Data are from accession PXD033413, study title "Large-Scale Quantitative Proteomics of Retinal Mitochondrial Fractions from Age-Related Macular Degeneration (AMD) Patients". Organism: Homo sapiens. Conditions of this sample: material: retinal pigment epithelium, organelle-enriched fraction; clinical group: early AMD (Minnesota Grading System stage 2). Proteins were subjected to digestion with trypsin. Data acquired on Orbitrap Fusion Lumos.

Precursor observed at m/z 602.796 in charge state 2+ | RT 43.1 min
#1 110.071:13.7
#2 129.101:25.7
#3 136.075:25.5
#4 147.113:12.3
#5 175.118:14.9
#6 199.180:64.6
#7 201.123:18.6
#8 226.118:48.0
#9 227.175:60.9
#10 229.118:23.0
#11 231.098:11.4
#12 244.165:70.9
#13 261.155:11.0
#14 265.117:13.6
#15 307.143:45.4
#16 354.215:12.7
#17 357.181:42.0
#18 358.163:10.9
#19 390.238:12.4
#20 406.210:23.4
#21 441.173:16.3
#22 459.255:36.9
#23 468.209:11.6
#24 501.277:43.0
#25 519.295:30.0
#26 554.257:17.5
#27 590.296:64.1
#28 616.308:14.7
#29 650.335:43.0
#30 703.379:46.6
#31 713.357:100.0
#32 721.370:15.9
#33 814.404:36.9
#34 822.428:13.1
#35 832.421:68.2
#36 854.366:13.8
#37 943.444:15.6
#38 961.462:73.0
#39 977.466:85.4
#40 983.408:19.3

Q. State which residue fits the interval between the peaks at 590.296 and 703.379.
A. The distance between the peaks is 113.083, which fits the residue mass of leucine or isoleucine (L/I), 113.084.

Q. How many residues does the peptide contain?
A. 11 residues.

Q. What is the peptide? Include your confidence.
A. {"GSVEEIMSQPK": "confident"}

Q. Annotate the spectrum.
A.
147.113  y1
244.165  y2
459.255  y4
590.296  y5
703.379  y6
832.421  y7
961.462  y8
129.101  y1-H2O
354.215  y3-H2O
814.404  y7-H2O
226.118  b3-H2O
358.163  internal VEE
Probably co-isolated: SSEHINEGETAMLVC[Carbamidomethyl]K (3+, m/z 602.28): y2 307.143, y3 406.210, b4 441.173, y4 519.295, b5 554.257, y5 650.335, y6 721.370, b8 854.366, b9 983.408